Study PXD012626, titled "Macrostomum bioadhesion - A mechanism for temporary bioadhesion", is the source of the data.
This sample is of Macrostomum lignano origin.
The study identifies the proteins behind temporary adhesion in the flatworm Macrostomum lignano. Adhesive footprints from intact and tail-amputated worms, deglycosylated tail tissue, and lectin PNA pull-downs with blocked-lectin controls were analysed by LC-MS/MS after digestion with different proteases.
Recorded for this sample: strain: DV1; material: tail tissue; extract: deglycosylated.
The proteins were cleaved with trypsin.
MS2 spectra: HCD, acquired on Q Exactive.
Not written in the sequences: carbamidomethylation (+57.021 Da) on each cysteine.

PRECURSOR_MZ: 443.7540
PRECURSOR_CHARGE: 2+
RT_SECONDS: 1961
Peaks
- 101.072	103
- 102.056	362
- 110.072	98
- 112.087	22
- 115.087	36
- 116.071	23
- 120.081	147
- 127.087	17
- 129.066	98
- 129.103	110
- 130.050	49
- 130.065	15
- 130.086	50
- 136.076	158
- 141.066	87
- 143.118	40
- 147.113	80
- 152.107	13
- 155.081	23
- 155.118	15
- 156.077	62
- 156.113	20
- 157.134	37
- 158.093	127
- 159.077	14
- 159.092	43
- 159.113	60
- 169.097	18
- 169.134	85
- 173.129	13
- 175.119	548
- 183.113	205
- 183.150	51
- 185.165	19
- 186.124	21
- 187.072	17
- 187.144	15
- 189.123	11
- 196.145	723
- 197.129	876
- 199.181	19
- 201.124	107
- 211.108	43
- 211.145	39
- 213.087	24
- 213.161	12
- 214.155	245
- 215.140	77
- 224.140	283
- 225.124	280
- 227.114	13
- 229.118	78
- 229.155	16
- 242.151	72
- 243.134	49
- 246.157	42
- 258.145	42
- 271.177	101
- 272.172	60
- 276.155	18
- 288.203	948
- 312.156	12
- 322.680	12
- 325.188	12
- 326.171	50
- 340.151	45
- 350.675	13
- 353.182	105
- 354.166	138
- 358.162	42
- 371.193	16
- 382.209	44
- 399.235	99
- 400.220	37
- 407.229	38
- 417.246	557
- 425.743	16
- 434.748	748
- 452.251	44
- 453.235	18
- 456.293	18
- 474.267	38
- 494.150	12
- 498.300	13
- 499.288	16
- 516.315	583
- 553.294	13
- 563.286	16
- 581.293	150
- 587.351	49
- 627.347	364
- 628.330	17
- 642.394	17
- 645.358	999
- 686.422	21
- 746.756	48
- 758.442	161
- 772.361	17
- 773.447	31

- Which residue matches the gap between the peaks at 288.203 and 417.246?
  That is a gap of 129.043, so it matches glutamate (E) (residue mass 129.043).

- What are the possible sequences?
  QLEVEIR
How sure: very strong, 99%

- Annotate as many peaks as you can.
  101.072 [a1] | 102.056 [imm(E)] | 112.087 [imm(R-NH3)] | 158.093 [y1-NH3] | 175.119 [y1] | 201.124 [internal EV-CO] | 211.108 [internal EV-H2O] | 214.155 [a2] | 215.140 [internal LE-CO] | 224.140 [b2-H2O] | 225.124 [b2-NH3] | 229.118 [internal EV] | 242.151 [b2] | 243.134 [internal LE] | 271.177 [y2-NH3] | 288.203 [y2] | 340.151 [internal EVE-H2O] | 353.182 [b3-H2O] | 354.166 [b3-NH3] | 358.162 [internal EVE] | 371.193 [b3] | 399.235 [y3-H2O] | 400.220 [y3-NH3] | 417.246 [y3] | 434.748 [prec-H2O^2] | 452.251 [b4-H2O] | 453.235 [b4-NH3] | 498.300 [y4-H2O] | 499.288 [y4-NH3] | 516.315 [y4] | 581.293 [b5-H2O] | 627.347 [y5-H2O] | 628.330 [y5-NH3] | 645.358 [y5] | 758.442 [y6]

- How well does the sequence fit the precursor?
  Error in ppm: +1.7 (calculated m/z 443.7533).

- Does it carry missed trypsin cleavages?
  Count: 0.

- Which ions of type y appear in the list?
  y1, y2, y3, y4, y5 and y6.